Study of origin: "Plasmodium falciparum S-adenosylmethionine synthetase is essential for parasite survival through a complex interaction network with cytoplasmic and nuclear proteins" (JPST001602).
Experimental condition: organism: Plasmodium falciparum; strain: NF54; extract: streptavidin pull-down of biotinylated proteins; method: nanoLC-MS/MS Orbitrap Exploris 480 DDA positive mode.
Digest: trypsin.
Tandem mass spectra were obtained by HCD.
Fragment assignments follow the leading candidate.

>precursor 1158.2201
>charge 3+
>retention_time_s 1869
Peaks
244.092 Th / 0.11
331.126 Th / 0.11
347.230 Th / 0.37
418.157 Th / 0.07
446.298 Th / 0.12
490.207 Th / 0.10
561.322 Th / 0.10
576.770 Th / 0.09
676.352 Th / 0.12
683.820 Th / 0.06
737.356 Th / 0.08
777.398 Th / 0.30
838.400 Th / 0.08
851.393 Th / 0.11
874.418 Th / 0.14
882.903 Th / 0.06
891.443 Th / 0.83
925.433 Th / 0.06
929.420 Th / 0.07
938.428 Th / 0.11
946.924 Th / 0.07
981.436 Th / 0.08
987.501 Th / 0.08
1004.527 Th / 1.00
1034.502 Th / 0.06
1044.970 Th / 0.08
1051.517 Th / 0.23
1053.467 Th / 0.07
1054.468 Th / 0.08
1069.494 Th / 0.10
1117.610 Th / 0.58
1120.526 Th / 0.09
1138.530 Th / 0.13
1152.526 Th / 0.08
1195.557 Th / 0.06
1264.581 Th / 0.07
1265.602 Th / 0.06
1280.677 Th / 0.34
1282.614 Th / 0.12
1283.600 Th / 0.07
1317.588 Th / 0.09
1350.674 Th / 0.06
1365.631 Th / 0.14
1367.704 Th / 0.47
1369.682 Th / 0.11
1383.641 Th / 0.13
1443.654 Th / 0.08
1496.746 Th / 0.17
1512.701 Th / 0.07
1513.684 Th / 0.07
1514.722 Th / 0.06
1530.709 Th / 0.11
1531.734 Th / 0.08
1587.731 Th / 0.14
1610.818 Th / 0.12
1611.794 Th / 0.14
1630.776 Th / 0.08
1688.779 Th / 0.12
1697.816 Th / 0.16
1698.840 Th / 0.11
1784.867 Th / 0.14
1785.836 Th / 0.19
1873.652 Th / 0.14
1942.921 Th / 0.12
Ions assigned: 1004.527 (y(9)) | 891.443 (y(8)) | 1117.610 (y(10)) | 1367.704 (y(12)) | 347.230 (y(3)) | 1280.677 (y(11)) | 777.398 (y(7)) | 1051.517 (b(10)) | 1496.746 (y(13)) | 1697.816 (y(15)) | 1365.631 (b(14)-18) | 1587.731 (b(16)) | 1784.867 (y(16)) | 874.418 (y(8)-17) | 1138.530 (b(11)) | 1383.641 (b(14)) | 676.352 (y(6)) | 446.298 (y(4)) | 1610.818 (y(14)) | 1942.921 (y(18)) | 1282.614 (b(13)) | 1688.779 (b(17)) | 1530.709 (b(15)) | 851.393 (b(8)) | 244.092 (int(NE)) | 331.126 (int(SNE)) | 938.428 (b(9)) | 561.322 (y(5)) | 1120.526 (b(11)-18) | 1044.970 (b(21)-17^2+) | 737.356 (b(7)) | 987.501 (y(9)-17) | 1152.526 (precursor-17^3+) | 418.157 (int(SSNE)) | 1512.701 (b(15)-18) | 1513.684 (b(15)-17) | 1053.467 (b(21)^2+) | 1264.581 (b(13)-18) | 1034.502 (b(10)-17) | 683.820 (b(14)-17^2+) | 1350.674 (y(12)-17) | 1195.557 (b(12))
Sequence: VNPSTTHNSLSGSTFGTSSNESYIINTDDVSLK
Probability correct: 99%
Modified residues: none | Elemental formula: C146H230N40O58 | Calculated monoisotopic mass: 3471.6278 Da | Error: +3.1 ppm | Share of listed intensity explained: 79% | Backbone bonds with an ion: 24 of 32 | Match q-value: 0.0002 | Order taken from the database: V1-H7, S31-K33